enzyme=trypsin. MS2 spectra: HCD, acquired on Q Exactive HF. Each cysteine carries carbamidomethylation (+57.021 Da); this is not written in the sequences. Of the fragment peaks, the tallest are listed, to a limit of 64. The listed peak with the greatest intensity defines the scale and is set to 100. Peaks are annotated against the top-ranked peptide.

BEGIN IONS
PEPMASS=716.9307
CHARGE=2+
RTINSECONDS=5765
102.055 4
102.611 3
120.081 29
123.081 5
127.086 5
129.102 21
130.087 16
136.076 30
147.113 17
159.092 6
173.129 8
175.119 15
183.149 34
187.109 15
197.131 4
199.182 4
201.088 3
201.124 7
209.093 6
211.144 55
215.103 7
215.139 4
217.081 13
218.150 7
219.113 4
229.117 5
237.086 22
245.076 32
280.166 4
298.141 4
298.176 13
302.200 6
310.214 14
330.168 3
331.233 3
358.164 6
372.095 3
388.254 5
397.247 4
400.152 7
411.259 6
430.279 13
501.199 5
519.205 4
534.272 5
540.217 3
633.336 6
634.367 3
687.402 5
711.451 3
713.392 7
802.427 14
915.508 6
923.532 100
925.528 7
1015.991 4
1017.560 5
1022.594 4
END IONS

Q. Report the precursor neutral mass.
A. Subtract 1.00728 from the m/z and multiply the result by 2: 1431.847 Da.

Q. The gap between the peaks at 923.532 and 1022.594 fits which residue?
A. Gap of 99.062 observed, consistent with residue mass 99.068 for valine (V).

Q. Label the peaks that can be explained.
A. [(175.119, "y1"), (430.279, "y4"), (713.392, "y7"), (923.532, "y9"), (1022.594, "y10"), (201.124, "b2"), (298.176, "b3"), (411.259, "b4"), (280.166, "b3-H2O"), (173.129, "a2"), (310.214, "int(PLV)")]

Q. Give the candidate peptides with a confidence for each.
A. SLPLVPLPADLAAR
P(correct): 99%

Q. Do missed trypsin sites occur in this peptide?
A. No missed sites.